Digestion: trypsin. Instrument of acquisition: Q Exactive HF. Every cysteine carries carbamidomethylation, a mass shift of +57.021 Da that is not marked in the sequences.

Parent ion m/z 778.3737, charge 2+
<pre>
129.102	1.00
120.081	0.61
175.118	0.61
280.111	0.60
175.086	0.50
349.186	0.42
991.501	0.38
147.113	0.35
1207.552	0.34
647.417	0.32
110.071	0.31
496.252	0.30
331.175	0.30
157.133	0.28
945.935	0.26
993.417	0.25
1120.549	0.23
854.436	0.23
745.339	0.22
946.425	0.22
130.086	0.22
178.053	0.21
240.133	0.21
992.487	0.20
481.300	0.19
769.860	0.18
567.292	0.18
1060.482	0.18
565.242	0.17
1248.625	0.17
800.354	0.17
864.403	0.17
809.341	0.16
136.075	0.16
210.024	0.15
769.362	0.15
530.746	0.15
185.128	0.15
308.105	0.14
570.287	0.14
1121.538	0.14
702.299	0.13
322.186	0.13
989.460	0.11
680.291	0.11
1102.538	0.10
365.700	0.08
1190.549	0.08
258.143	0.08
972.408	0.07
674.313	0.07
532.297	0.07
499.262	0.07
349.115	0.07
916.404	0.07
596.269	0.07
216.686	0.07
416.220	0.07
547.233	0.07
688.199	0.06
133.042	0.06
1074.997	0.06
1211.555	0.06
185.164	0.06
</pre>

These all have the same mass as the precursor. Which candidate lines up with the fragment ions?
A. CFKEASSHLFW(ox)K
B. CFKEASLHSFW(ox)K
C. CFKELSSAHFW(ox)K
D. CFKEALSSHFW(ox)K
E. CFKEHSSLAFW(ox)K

Candidate E: CFKEHSSLAFW(ox)K.

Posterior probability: 90%
Assignments:
ion	m/z
y1-18	129.102
imm(F)	120.081
a2	280.111
y2	349.186
y8	991.501
y1	147.113
b10	1207.552
imm(H)	110.071
y3	496.252
y2-18	331.175
LA-28 internal	157.133
y9	1120.549
y7	854.436
y1-17	130.086
KE-18 internal	240.133
p-17^2	769.860
y4	567.292
b9	1060.482
b4	565.242
y10	1248.625
p-18^2	769.362
b9^2	530.746
LA internal	185.128
b2	308.105
b5	702.299
y9-18	1102.538
KE internal	258.143
b4-18	547.233
a1	133.042